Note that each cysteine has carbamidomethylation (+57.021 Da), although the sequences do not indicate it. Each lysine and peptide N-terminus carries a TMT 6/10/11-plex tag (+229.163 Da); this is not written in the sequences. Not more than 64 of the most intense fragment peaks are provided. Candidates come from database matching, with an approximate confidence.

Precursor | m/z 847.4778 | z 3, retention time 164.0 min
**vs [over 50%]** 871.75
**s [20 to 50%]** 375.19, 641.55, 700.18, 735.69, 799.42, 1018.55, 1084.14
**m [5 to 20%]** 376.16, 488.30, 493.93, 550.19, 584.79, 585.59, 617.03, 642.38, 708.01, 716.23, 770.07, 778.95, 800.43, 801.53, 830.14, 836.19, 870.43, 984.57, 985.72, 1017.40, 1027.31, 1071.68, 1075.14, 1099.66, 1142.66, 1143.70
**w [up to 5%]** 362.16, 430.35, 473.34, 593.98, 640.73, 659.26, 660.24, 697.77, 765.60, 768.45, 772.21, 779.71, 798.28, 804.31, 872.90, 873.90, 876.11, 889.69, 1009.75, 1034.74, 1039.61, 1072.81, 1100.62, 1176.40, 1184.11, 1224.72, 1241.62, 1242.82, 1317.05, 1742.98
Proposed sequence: EAPSTSALLSLVASNAPTLIEAR [99%]
Chemical formula: C108[13C]4H191N28[15N]O37 | Precursor mass error: +2.2 ppm | Intensity explained: 63% | From protein: Protein kinase domain-containing protein (PAPYR_3633, A0ABQ8UM37) | Position in protein: 3003-3025 | Protein's organism: Paratrimastix pyriformis | Order not shown by the fragments: E1-A2, P3-L8, S10-L11, P17-L19, E21-R23
Marked peaks: y3 = 375.19; y3 13C = 376.16; b2 = 430.35; y4 = 488.30; b8^2 = 493.93; b11-18^2 = 641.55; b12^2 = 700.18; b13^2 = 735.69; b14^2 = 778.95; y7 = 799.42; y7 13C = 800.43; b15^2 = 836.19; y8 = 870.43; b16^2 = 871.75; y9 = 984.57; b19-18^2 or b19-17^2 = 1018.55; b19^2 = 1027.31; y10 = 1071.68; y10 13C = 1072.81; b9 = 1099.66; b9 13C = 1100.62; y11 = 1142.66; y11 13C = 1143.70; y12 = 1241.62; y12 13C = 1242.82

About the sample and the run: The sample was obtained from Paratrimastix pyriformis. Sample conditions: material: cells; tmt channels: differential centrifugation subcellular fractions (LOPIT). The proteins underwent trypsin digestion. The fragmentation method was CID, and the measurements were made on Orbitrap Fusion. The fragment scans are low resolution (about ±0.5 m/z).